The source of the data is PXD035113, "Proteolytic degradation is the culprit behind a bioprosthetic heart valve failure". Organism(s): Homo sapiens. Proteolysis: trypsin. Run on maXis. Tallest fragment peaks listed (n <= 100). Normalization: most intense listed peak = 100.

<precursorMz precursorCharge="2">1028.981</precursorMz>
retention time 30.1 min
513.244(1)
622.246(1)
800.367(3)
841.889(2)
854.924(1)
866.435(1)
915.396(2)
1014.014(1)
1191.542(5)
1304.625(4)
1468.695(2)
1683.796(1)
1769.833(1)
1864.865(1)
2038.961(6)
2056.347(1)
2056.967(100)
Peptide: SSLSQSYLYIDWTDNHK, 90%
Modifications: none; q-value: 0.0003; Protein's organism: Homo sapiens; Neutral mass: 2055.947 Da; Termini: one end was not made by the enzyme; Order not fixed by the main ion series: S1-L3, Q5-Y7, Y9-I10, W12-T13, D14-K17
Annotated peaks: 513.24: y4, 800.37: y6, 915.40: y7, 1191.54: y9, 1304.63: y10, 841.89: y13++, 1769.83: y14, 866.44: b8, 1864.87: y15-H2O, 2056.97: prec